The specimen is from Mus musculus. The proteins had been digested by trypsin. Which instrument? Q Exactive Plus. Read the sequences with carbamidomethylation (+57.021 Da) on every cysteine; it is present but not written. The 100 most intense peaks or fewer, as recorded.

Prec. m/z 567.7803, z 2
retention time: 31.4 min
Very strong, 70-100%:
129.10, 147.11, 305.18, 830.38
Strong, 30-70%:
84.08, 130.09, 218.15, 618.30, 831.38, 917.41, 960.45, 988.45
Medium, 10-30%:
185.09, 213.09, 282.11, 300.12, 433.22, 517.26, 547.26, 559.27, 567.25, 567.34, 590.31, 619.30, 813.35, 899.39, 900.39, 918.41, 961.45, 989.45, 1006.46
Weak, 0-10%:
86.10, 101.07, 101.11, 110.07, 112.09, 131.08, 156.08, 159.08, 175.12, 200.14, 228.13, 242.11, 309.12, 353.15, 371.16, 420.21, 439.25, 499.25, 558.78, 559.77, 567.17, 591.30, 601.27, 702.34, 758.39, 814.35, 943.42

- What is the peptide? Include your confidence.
  RFENAPDSAK
Confidence: very strong

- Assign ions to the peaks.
  84.08 is K-17 immonium; 101.11 is K immonium; 112.09 is R-17 immonium; 129.10 is y1-18; 130.09 is y1-17; 131.08 is int(SA-28); 147.11 is y1; 159.08 is int(SA); 185.09 is int(PD-28); 200.14 is y2-18; 213.09 is int(PD); 218.15 is y2; 282.11 is int(PDS-18); 300.12 is int(PDS); 305.18 is y3; 371.16 is int(APDS); 420.21 is y4; 433.22 is b3; 499.25 is y5-18; 517.26 is y5; 547.26 is b4; 558.78 is p-18(2+); 559.27 is p-17(2+); 590.31 is a5; 601.27 is b5-17; 618.30 is b5; 619.30 is b5+i; 702.34 is y7; 813.35 is b7-17; 830.38 is b7; 831.38 is b7+i; 899.39 is b8-18; 900.39 is b8-18+i; 917.41 is b8; 918.41 is b8+i; 960.45 is a9; 961.45 is a9+i; 988.45 is b9; 989.45 is b9+i